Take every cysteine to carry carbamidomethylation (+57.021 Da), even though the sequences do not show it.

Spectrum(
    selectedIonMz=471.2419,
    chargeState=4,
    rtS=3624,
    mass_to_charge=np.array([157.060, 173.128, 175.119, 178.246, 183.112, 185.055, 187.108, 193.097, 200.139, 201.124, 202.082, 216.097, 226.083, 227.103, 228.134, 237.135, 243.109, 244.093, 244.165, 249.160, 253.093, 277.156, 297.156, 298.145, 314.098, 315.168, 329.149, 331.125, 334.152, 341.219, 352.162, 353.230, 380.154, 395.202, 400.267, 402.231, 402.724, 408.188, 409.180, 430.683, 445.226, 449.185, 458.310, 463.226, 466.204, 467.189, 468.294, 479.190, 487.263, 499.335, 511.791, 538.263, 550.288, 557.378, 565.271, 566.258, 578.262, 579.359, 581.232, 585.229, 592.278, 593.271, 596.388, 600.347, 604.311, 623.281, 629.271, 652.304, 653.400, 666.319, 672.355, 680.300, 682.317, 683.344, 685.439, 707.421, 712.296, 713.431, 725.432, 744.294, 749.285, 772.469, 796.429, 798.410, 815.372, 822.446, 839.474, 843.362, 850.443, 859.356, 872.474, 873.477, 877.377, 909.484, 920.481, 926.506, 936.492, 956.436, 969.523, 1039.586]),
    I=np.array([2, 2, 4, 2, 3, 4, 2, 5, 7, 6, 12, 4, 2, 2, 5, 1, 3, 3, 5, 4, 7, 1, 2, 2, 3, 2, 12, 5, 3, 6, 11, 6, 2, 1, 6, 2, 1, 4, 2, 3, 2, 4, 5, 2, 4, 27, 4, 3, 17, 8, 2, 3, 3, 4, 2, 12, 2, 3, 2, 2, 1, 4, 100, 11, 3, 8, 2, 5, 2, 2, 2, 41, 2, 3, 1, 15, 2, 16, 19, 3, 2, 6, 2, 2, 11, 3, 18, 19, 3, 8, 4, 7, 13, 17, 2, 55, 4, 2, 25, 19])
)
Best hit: DVHDVGGYLSNEPVRPK (confidence 0.99)
PTMs: none | Elemental formula: C82H128N24O27 | Theoretical neutral mass: 1880.9381 Da | Precursor error: +0.2 ppm | Backbone bonds with an ion: 13 of 16 | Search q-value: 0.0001
Peak annotations: {"int. LS-CO": 173.128, "int. LS-H2O": 183.112, "a2+": 187.108, "int. LS": 201.124, "int. SN": 202.082, "int. NE-CO": 216.097, "int. NE-H2O": 226.083, "int. EP": 227.103, "int. VH": 237.135, "int. NE": 244.093, "y2+": 244.165, "int. YL-CO": 249.160, "int. HD": 253.093, "int. YL": 277.156, "int. LSN-H2O": 297.156, "int. LSN": 315.168, "int. SNE": 331.125, "b3-H2O+": 334.152, "b3+": 352.162, "int. PVR": 353.230, "y3+": 400.267, "int. HDVG": 409.180, "b4+": 467.189, "y4+": 499.335, "y9-NH3++": 511.791, "a5+": 538.263, "b5+": 566.258, "y5-NH3+": 579.359, "y5+": 596.388, "b6+": 623.281, "a7+": 652.304, "b7+": 680.300, "y6-H2O+": 707.421, "y6+": 725.432, "a8+": 815.372, "y7-NH3+": 822.446, "y7+": 839.474, "b8+": 843.362, "y8-NH3+": 909.484, "y8+": 926.506, "y9+": 1039.586}

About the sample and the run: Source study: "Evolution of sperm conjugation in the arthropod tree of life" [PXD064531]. Sample conditions: organism: Cuerna striata; material: spermatostyles (pooled from several males); extract: SDS-PAGE gel slice, in-gel tryptic digest; fraction: gel slice 3. Digested with trypsin. The mass spectrometer was Orbitrap Fusion Lumos.